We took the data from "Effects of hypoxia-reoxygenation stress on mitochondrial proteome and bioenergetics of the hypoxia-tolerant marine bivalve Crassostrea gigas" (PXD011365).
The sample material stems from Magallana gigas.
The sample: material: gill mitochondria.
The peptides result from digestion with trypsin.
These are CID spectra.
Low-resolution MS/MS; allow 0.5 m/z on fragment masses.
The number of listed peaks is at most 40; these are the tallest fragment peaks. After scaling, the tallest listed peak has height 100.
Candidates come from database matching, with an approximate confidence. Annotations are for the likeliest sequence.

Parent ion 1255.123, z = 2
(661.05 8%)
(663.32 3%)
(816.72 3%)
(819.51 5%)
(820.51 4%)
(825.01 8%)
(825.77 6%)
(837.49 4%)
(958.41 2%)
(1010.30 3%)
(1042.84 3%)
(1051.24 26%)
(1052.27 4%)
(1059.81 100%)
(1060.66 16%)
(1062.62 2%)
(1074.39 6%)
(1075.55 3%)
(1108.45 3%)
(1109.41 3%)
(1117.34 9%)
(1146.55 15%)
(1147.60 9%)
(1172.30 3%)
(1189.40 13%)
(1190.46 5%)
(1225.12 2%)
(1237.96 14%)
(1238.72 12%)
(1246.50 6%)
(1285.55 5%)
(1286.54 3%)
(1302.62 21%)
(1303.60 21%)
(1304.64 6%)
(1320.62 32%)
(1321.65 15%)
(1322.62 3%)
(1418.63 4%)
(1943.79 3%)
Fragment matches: y17^2 = 1059.81 | y10 = 1320.62 | b11 = 1302.62 | b11 M+1 = 1303.60 | y10 M+1 = 1321.65 | y18^2 = 1117.34 | y10^2 = 661.05 | y13^2 = 825.01 | b9 = 1074.39 | y6-H2O = 819.51 | b11-NH3 = 1285.55 | y11-NH3 = 1418.63 | y6 = 837.49 | b9 M+1 = 1075.55 | y16^2 = 1010.30 | b11-NH3 M+1 = 1286.54 | b8-NH3 = 958.41 | y8-NH3 = 1062.62
Candidate: LYDVQIENVDLQLENNYRDR (90%)
Modifications: none | Elemental formula: C108H169N31O38 | Order taken from the database: L1-Y2, Q5-E7, N8-V9, Q12-E14, N15-R20